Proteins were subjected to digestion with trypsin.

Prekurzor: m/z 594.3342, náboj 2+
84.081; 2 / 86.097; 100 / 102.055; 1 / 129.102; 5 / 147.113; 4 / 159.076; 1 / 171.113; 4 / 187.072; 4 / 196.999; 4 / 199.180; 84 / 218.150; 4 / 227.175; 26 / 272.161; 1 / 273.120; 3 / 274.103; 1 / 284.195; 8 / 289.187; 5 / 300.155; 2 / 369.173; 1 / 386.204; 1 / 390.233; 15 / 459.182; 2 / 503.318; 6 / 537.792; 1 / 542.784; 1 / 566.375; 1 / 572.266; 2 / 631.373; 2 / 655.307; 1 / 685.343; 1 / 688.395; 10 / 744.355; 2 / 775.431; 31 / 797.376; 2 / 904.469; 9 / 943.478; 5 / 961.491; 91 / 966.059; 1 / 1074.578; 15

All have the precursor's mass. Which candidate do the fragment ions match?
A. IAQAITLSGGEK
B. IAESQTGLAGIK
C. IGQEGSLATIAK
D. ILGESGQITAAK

D fits best. Number of matched b and y ions: 3 for A, 3 for B, 8 for C and 15 for D.

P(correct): 0.99
Interpreted peaks:
| m/z | ion |
|---|---|
| 84.081 | Imm-K-NH3 |
| 86.097 | Imm-L/I |
| 102.055 | Imm-E |
| 129.102 | y1-H2O |
| 147.113 | y1 |
| 159.076 | int GE-CO |
| 171.113 | int LG |
| 187.072 | int GE |
| 199.180 | a2 |
| 218.150 | y2 |
| 227.175 | b2 |
| 272.161 | y3-NH3 |
| 273.120 | int SGQ |
| 274.103 | int GES |
| 284.195 | b3 |
| 289.187 | y3 |
| 300.155 | int LGE |
| 386.204 | int SGQI |
| 390.233 | y4 |
| 503.318 | y5 |
| 537.792 | y11++ |
| 631.373 | y6 |
| 685.343 | b7 |
| 688.395 | y7 |
| 775.431 | y8 |
| 904.469 | y9 |
| 943.478 | y10-H2O |
| 961.491 | y10 |
| 1074.578 | y11 |